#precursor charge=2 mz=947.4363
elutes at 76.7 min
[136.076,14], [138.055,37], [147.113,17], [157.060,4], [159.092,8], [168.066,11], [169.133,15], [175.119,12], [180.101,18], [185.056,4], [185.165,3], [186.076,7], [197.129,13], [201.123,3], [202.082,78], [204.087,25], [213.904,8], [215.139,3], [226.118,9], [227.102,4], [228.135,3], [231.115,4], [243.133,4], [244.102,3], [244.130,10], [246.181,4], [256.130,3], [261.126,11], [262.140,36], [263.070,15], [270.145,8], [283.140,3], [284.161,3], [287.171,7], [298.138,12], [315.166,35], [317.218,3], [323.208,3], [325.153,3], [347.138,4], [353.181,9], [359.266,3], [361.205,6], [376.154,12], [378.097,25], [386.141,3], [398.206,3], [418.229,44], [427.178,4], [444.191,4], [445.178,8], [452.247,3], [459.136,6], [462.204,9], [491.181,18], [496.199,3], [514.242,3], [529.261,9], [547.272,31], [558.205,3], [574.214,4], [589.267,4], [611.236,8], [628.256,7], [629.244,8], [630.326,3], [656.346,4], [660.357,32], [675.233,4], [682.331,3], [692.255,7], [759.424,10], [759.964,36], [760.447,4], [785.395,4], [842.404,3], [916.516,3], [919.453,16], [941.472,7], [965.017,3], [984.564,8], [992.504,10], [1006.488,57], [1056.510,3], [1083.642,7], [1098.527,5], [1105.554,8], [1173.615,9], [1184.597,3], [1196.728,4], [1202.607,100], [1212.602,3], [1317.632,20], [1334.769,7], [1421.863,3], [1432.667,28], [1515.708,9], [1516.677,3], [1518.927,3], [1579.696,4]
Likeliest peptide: SNLM[Oxidation]DDPVSC[Carbamidomethyl]VLEGVDK
Confidence in the match: almost certain, 99%
Competing matches: nothing close
Elemental formula: C77H128N20O31S2
Monoisotopic mass: 1892.8496 Da
Precursor mass error: +4.5 ppm
Share of listed intensity explained: 66%
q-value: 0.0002
Protein match: Complement component C3 (DPMN_128616, A0A9D4H4B5)
Location: 995-1011
Order not shown by the fragments: S1-N2
Marked peaks:
147.11	y1+
169.13	internal PV-CO
185.06	b2-NH3+
197.13	internal PV
202.08	b2+
215.14	internal LE-CO
228.14	internal NL
243.13	internal LE
244.13	y2-H2O+
261.13	internal LM[Oxidation]
262.14	y2+
263.07	internal M[Oxidation]D
284.16	internal PVS
287.17	a3+
298.14	b3-NH3+
315.17	b3+
347.14	internal VSC[Carbamidomethyl]
361.21	y3+
376.15	internal LM[Oxidation]D
378.10	internal M[Oxidation]DD
398.21	b4-CH4SO+
418.23	y4+
427.18	internal DDPV
444.19	b4-H2O+
445.18	b4-NH3+
462.20	b4+
491.18	internal LM[Oxidation]DD
529.26	y5-H2O+
547.27	y5+
628.26	b6-CH4SO+
656.35	internal PVSC[Carbamidomethyl]VL
660.36	y6+
675.23	b6-NH3+
692.26	b6+
759.42	y7+
919.45	y8+
1006.49	y9+
1105.55	y10+
1184.60	y11-H2O+
1202.61	y11+
1317.63	y12+
1432.67	y13+
1515.71	y14-CH4SO+
1579.70	y14+

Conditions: The sample was prepared from Dreissena polymorpha. Enzyme: trypsin. Instrument used: Q Exactive HF.